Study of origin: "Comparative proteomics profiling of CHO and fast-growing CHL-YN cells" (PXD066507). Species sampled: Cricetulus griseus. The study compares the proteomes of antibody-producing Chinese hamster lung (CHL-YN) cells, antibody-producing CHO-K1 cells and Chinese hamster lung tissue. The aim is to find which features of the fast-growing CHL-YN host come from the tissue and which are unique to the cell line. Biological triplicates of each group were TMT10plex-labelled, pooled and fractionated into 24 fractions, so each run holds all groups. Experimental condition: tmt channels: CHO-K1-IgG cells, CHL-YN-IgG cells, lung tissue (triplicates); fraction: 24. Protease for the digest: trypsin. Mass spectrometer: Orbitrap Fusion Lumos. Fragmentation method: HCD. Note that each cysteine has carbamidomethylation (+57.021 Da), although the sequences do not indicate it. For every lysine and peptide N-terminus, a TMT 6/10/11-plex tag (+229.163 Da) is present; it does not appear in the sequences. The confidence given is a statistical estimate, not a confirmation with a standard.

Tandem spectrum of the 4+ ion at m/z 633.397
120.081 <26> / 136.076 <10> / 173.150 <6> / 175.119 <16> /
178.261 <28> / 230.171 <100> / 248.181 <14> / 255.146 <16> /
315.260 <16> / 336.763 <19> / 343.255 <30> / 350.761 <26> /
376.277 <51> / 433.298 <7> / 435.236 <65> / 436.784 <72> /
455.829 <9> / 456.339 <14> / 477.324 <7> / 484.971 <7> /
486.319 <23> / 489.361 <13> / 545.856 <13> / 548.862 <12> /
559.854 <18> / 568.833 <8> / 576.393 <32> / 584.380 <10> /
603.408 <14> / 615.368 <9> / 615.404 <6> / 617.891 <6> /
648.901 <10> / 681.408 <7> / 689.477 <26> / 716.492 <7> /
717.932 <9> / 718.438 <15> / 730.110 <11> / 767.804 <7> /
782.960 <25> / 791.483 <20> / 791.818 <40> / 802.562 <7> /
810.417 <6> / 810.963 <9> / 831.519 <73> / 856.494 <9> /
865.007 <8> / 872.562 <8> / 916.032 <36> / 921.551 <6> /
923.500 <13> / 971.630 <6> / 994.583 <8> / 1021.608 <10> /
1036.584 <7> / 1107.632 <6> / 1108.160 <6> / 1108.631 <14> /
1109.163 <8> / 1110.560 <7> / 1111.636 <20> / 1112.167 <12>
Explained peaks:
- y1 +K, 376.277
- y2 +L, 489.361
- y3 +S, 576.393
- y4 +L, 689.477
- y5 +I, 802.562
- y8^2+ +REF, 617.891
- y10^2+ +AE, 717.932
- y12^2+ +GE, 810.963
- y14^2+ +PL, 916.032
- y15^3+ +K, 730.110
- b1 +L, 343.255
- b2^2+ +K, 350.761
- b4^2+ +PL, 455.829
- b6^2+ +GE, 548.862
- b7^2+ +A, 584.380
- b8^2+ +E, 648.901
- b9^3+ +R, 484.971
- b11^2+ +EF, 865.007
- b12^2+ +I, 921.551
- b14^2+ +LS, 1021.608
- b14^3+, 681.408
- b9-NH3^2+, 718.438
- b10-NH3^2+, 782.960
- b11-NH3^2+, 856.494
- a1, 315.260
- immonium F, 120.081
- whole tag, 230.171
Ranked matches:
1. LKPLGEAEREFILSLK [secure]
Intensity explained: 45%; Bonds covered: 12 of 15; Order not shown by the fragments: P3-L4, G5-E6, E10-F11